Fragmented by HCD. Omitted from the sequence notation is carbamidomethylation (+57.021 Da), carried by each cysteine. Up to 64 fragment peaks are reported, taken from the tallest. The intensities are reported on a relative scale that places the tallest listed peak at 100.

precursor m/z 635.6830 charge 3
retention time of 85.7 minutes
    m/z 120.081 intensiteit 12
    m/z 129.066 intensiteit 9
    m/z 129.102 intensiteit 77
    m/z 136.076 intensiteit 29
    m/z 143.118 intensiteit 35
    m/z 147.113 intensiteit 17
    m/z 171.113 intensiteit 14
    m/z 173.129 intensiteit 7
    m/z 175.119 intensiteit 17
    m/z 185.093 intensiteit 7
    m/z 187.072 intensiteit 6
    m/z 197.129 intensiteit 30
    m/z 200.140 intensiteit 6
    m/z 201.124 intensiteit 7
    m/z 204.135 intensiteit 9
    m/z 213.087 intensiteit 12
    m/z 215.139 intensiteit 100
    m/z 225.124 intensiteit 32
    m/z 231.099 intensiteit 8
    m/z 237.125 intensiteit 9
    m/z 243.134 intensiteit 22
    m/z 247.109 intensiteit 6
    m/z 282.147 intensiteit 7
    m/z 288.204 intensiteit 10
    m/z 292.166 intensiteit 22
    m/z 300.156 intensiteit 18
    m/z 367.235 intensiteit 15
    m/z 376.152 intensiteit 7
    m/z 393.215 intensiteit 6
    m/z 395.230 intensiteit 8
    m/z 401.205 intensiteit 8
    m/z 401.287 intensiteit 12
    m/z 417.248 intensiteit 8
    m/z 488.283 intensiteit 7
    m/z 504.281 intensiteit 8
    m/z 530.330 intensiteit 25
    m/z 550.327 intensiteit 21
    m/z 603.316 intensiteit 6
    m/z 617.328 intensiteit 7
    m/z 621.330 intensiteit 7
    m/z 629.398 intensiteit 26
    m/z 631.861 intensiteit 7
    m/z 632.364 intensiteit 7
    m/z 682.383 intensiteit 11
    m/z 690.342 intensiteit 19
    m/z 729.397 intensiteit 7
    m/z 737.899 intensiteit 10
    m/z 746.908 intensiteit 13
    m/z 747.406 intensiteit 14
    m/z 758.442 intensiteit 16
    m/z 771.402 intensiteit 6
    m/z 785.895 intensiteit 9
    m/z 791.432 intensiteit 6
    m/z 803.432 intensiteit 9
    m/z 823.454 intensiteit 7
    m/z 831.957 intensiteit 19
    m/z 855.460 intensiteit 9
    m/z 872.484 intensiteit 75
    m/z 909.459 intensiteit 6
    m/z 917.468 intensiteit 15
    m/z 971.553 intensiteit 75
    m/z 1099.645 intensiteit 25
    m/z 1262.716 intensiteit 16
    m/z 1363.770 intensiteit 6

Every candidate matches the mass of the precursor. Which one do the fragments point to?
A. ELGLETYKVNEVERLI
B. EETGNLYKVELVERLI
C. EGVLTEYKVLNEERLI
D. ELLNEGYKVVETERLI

The answer is ELGLETYKVNEVERLI, option A. Ion matches (b and y): 16 for A, 3 for B, 3 for C and 4 for D.

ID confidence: 99%
Fragment annotation:
215.139  a2
872.484  y7
971.553  y8
143.118  internal LG-CO
225.124  b2-H2O
136.076  immonium Y
629.398  y5
530.330  y4
1099.645  y9
292.166  internal YK
243.134  b2
550.327  y9++
831.957  y14++
300.156  b3
758.442  y6
1262.716  y10
917.468  b8-NH3
171.113  internal LG
747.406  y12++ 13C
746.908  y12++
401.287  y3
213.087  internal ET-H2O
682.383  y11++
737.899  y12-H2O++
855.460  y7-NH3
401.205  internal GLET
395.230  b4-H2O
231.099  internal ET
632.364  y10++ 13C
282.147  b3-H2O
631.861  y10++
1363.770  y11
393.215  internal TYK